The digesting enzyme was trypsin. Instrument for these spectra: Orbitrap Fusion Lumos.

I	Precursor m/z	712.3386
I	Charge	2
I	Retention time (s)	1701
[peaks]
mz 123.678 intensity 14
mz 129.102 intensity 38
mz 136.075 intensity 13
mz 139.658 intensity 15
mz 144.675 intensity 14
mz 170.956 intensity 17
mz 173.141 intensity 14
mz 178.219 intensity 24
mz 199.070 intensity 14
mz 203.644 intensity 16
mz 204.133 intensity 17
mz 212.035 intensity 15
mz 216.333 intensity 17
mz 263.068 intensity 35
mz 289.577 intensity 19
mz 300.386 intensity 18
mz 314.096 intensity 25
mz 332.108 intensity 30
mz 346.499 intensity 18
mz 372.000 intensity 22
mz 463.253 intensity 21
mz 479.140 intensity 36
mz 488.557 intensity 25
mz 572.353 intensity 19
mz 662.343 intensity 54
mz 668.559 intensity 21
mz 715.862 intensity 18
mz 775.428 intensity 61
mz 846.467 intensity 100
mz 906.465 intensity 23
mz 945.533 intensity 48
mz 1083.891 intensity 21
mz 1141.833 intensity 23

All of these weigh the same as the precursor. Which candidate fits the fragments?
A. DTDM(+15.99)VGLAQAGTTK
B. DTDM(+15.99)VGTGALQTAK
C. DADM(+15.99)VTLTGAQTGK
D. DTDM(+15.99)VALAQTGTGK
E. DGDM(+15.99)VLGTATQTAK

D

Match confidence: secure, 99%
Fragment matches:
846.467,y9
775.428,y8
662.343,y7
945.533,y10
129.102,y1-18
479.140,b4
263.068,internal DM(+15.99)
332.108,b3
314.096,b3-18
463.253,y5
204.133,y2
199.070,b2-18